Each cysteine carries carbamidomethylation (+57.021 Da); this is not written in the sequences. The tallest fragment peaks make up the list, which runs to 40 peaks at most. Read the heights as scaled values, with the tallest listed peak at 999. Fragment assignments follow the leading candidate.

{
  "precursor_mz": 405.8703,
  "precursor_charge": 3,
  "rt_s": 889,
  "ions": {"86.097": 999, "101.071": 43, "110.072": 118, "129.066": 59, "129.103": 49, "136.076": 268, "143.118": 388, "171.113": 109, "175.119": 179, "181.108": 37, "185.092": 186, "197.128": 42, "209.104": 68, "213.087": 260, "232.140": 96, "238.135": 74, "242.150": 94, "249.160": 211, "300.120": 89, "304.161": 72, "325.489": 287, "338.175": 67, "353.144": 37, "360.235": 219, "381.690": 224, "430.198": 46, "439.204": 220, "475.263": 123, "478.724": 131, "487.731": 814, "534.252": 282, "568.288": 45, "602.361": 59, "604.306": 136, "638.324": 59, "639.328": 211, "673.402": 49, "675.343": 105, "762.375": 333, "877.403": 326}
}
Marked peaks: 175.12: y1 +R; 232.14: y2 +G; 360.24: y3 +K; 475.26: y4 +D; 238.14: y4 2+; 604.31: y5 +E; 675.34: y6 +A; 338.18: y6 2+; 762.38: y7 +S; 381.69: y7 2+; 877.40: y8 +D; 439.20: y8 2+; 487.73: y9 2+ +P; 325.49: y9 3+; 129.07: b2 +AG; 242.15: b3 +L; 430.20: y8-H2O 2+; 478.72: y9-H2O 2+; 101.07: a2; 143.12: internal GL-CO; 171.11: internal GL; 185.09: internal PD-CO; 213.09: internal PD; 300.12: internal PDS; 86.10: Imm-L/I
Proposed peptide: AGLPDSAEDKGR (very high)
Matched intensity: 78%; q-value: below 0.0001; Source protein: 6,7-dimethyl-8-ribityllumazine synthase (ribE, Q0RF95); Residues: 120-131; Species: Frankia alni; Order not fixed by the main ion series: A1-G2

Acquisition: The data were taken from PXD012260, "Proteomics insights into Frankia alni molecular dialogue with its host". Sample species: Frankia alni ACN14a. Sample details: strain: ACN14a. Digested with trypsin. Tandem mass spectra were obtained on Q Exactive.